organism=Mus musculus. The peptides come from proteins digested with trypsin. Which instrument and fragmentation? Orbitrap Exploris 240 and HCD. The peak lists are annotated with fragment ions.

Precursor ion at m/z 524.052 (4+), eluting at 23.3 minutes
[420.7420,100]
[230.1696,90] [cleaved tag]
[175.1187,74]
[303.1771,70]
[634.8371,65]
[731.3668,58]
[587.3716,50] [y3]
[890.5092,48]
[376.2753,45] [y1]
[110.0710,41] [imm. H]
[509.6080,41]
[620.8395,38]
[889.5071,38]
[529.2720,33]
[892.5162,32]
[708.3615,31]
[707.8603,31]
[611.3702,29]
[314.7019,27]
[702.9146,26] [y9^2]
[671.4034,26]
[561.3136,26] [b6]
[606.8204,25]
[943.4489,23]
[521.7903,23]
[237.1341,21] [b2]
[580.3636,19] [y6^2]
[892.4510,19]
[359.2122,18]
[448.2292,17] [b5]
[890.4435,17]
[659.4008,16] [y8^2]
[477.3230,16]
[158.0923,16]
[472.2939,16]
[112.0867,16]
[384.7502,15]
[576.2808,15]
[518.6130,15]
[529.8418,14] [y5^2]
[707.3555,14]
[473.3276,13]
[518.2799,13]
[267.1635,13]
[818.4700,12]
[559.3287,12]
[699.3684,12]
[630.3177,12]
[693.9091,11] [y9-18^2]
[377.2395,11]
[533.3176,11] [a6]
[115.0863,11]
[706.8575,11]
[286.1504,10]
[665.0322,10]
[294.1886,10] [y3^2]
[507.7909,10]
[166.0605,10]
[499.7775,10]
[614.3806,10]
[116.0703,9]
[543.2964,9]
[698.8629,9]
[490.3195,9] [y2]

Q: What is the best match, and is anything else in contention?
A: VHGPGIQSGTTNK[TMT6plex]PNK[TMT6plex]
Conf.: 0.99